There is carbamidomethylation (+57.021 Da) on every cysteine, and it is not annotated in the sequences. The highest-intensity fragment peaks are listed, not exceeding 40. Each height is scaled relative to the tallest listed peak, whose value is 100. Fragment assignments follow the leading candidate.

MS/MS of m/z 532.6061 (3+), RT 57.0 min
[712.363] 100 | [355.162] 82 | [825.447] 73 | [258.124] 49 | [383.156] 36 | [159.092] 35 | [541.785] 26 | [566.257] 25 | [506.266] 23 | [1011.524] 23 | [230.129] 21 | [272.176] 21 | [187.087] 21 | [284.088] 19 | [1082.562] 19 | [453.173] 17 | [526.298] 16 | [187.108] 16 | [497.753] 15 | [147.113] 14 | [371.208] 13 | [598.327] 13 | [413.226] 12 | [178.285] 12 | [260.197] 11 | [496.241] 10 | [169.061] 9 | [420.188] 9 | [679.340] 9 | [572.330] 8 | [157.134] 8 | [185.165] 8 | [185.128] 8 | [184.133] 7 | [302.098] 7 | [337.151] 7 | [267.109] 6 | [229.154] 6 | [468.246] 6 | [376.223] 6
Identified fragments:
147.11	y1
260.20	y2
526.30	y4
712.36	y6
825.45	y7
413.23	y7^2+
1011.52	y8
506.27	y8^2+
1082.56	y9
541.79	y9^2+
598.33	y10^2+
302.10	b3
497.75	y8-NH3^2+
169.06	b2-H2O
284.09	b3-H2O
383.16	b4-H2O
496.24	b5-H2O
157.13	internal IA-CO
185.13	internal IA
230.13	internal AW-CO
258.12	internal AW
267.11	internal EH
371.21	internal IAW
453.17	internal GEHE
159.09	imm W
Peptide matches:
- EGDVIAWIGEHEIK - secure, 99%
Modified residues: none | Calculated mass: 1594.7991 Da | Mass error: -1.7 ppm | Protein match: Uncharacterized protein YqeB (yqeB, Q46808) | Position in protein: 457-470 | Neutral mass: 1594.796 Da | Residues the ladder does not order: E1-D3, G9-E10, H11-E12

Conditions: The biological material was derived from Escherichia coli. Sample details: run type: fraction series; strain: K12; material: affinity pull-down eluate from cell lysate; genotype: SPA-tagged yacL; treatment: anti-FLAG pull-down, bait YacL; extract: sulfo-SDA crosslinked tryptic peptides, peptide size exclusion fraction; fraction: SEC fraction 09. The protein sample was treated with trypsin for digestion. Spectra were acquired on Orbitrap Fusion Lumos.